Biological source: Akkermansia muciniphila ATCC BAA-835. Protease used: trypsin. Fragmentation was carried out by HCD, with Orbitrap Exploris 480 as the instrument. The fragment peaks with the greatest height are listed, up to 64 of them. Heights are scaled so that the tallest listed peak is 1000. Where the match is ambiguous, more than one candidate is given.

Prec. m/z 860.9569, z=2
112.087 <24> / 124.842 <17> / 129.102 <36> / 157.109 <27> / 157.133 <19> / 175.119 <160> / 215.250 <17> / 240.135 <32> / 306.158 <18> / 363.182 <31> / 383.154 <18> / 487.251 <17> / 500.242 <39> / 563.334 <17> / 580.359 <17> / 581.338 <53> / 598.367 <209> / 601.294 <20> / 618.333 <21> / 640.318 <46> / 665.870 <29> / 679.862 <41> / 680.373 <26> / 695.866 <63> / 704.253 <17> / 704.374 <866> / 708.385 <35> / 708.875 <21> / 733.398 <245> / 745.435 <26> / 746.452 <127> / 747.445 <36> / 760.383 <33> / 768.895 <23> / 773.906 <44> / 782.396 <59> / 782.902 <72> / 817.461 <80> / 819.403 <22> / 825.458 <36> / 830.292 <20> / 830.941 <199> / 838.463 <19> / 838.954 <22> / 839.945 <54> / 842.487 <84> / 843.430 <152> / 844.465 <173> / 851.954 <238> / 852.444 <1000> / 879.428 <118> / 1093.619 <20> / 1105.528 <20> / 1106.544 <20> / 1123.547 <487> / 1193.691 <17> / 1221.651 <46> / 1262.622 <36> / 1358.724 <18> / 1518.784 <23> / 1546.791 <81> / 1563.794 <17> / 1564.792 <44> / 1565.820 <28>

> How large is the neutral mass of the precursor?
1719.899 Da = 2 × (m/z − 1.00728).

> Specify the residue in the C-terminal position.
Arginine, R.

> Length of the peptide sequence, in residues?
The peptide is 15 residues long.

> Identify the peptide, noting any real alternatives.
ALEKRPFPPGQHGMR
P(correct): 0.99

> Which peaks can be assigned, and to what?
112.09 → imm. R-NH3
157.11 → y1-H2O
157.13 → a2
175.12 → y1
306.16 → y2
363.18 → y3
500.24 → y4
580.36 → b5-H2O
581.34 → b5-NH3
598.37 → b5
640.32 → y11++
679.86 → b12++
695.87 → y12-NH3++
704.37 → y12++
708.39 → b13++
760.38 → y13-NH3++
768.90 → y13++
773.91 → b14++
825.46 → b7-NH3
842.49 → b7
851.95 → precursor-H2O++
852.44 → precursor-NH3++
879.43 → y8
1093.62 → b10
1123.55 → y10
1221.65 → b11
1262.62 → y11-NH3
1358.72 → b12
1518.78 → y13-H2O
1546.79 → b14

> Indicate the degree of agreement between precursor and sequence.
The m/z calculates to 860.9568, so the error is +0.1 ppm.

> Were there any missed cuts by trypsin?
Number missed: 1, directly after K4.

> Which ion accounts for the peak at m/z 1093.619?
The ion b10 gives the peak at m/z 1093.619; it corresponds to the first 10 residues (ALEKRPFPPG), charge 1+.